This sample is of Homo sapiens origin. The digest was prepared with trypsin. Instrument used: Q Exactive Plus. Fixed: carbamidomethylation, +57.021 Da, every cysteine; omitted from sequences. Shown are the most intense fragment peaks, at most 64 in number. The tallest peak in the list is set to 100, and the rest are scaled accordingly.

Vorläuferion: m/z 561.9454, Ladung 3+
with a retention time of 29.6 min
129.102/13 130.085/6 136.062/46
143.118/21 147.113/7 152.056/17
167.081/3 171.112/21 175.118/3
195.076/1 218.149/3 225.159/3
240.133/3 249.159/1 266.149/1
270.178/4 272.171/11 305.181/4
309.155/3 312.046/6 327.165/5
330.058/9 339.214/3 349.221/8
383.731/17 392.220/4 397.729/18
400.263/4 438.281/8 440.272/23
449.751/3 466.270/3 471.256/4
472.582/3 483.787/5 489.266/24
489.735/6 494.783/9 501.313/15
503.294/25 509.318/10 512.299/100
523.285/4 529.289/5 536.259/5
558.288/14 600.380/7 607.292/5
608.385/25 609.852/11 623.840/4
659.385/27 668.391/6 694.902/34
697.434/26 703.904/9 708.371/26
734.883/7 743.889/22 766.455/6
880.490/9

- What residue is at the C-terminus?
  Lysine [K].

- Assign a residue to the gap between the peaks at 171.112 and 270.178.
  Gap: 99.066 | Match: valine (V) | Residue mass: 99.068

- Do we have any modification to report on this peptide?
  Yes (phosphorylation on T6 and phosphorylation on S10).

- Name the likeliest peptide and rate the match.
  VAVVRT[+79.9663]PPKS[+79.9663]PSSAK (95%)

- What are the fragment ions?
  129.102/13[y1-H2O] 130.085/6[y1-NH3] 136.062/46[unknown]
143.118/21[a2] 147.113/7[y1] 152.056/17[unknown]
167.081/3[unknown] 171.112/21[b2] 175.118/3[unknown]
195.076/1[unknown] 218.149/3[y2] 225.159/3[unknown]
240.133/3[unknown] 249.159/1[unknown] 266.149/1[unknown]
270.178/4[b3] 272.171/11[unknown] 305.181/4[y3]
309.155/3[unknown] 312.046/6[unknown] 327.165/5[unknown]
330.058/9[unknown] 339.214/3[unknown] 349.221/8[unknown]
383.731/17[unknown] 392.220/4[unknown] 397.729/18[unknown]
400.263/4[unknown] 438.281/8[unknown] 440.272/23[unknown]
449.751/3[unknown] 466.270/3[unknown] 471.256/4[y5-H2O]
472.582/3[unknown] 483.787/5[unknown] 489.266/24[y5]
489.735/6[y9²⁺] 494.783/9[unknown] 501.313/15[unknown]
503.294/25[unknown] 509.318/10[unknown] 512.299/100[unknown]
523.285/4[unknown] 529.289/5[p-H3PO4³⁺] 536.259/5[internal VVRT[+79.9663]]
558.288/14[y6-H3PO4] 600.380/7[unknown] 607.292/5[unknown]
608.385/25[b6-H3PO4] 609.852/11[unknown] 623.840/4[unknown]
659.385/27[unknown] 668.391/6[unknown] 694.902/34[unknown]
697.434/26[unknown] 703.904/9[unknown] 708.371/26[y13-H3PO4²⁺]
734.883/7[unknown] 743.889/22[y14-H3PO4²⁺] 766.455/6[unknown]
880.490/9[y9-H3PO4]

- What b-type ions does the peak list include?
  b2 and b3.